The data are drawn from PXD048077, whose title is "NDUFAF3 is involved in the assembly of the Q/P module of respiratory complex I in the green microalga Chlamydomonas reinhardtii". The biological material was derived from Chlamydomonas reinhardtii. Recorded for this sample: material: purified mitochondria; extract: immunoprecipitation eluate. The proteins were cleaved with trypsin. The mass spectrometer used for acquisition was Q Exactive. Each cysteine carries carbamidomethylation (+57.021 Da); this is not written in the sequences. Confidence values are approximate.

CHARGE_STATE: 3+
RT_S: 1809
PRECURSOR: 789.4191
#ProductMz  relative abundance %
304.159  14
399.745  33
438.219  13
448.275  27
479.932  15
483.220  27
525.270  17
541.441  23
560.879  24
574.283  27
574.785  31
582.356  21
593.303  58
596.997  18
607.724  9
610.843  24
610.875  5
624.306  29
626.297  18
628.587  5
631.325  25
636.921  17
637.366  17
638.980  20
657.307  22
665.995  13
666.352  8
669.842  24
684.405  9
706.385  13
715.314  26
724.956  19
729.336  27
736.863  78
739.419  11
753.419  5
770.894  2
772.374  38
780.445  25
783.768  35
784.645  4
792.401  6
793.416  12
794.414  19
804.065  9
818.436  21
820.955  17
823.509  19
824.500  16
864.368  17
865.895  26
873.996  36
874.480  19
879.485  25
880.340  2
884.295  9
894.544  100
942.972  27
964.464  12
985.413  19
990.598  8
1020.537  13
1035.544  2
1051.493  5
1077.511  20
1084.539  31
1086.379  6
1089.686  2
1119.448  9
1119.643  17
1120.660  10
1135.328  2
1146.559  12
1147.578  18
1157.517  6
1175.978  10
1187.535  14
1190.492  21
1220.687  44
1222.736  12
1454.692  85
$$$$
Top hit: KASPVVQLAPQTPEQQAAFAER - 90%
Molecular formula: C104H168N30O33 | Monoisotopic mass: 2365.2390 Da | Source protein: HotDog ACOT-type domain-containing protein (CHLRE_01g037350v5, A0A2K3E750) | Location: 293-314 | Residues the ladder does not order: K1-V6, Q7-L8, P10-Q11, P13-Q15, Q16-A17, A18-A20, E21-R22
Matched peaks: 304.159 y2; 483.220 internal PEQQ; 582.356 b6; 593.303 y5; 610.843 b12++; 624.306 y11++; 736.863 y13++; 772.374 y14++; 792.401 y7; 823.509 b8; 894.544 b9; 1119.643 b11; 1146.559 y10; 1220.687 b12; 1454.692 y13-H2O